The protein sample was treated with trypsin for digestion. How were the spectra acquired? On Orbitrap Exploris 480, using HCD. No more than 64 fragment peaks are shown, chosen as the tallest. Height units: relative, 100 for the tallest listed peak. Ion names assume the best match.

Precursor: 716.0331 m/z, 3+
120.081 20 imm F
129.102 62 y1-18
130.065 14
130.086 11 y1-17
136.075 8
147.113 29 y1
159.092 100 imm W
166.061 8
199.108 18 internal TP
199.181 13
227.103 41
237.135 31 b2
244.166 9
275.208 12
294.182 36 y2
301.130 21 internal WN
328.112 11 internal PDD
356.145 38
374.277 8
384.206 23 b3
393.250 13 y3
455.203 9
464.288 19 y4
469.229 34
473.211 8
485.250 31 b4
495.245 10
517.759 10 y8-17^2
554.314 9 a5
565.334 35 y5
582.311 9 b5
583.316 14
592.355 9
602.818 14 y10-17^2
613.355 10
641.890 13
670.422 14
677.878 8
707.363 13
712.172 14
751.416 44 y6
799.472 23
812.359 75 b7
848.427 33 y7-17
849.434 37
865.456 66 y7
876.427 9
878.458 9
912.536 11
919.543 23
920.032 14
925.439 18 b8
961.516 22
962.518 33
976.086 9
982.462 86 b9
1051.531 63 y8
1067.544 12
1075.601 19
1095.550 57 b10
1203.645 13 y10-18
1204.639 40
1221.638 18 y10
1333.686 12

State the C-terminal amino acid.
K = lysine.

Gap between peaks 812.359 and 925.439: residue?
A difference of 113.080 is observed; it matches leucine or isoleucine (L/I), residue mass 113.084.

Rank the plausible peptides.
VHFTPDDIGLWNWTAVFK
How sure: confident, 99%

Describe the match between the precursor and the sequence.
The theoretical value, m/z 716.0301, yields a relative error of +4.2 ppm.

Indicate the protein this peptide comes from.
Carbohydrate binding family 6 (Celly_3114, F0RDX6, Cellulophaga lytica), residues 128 to 145.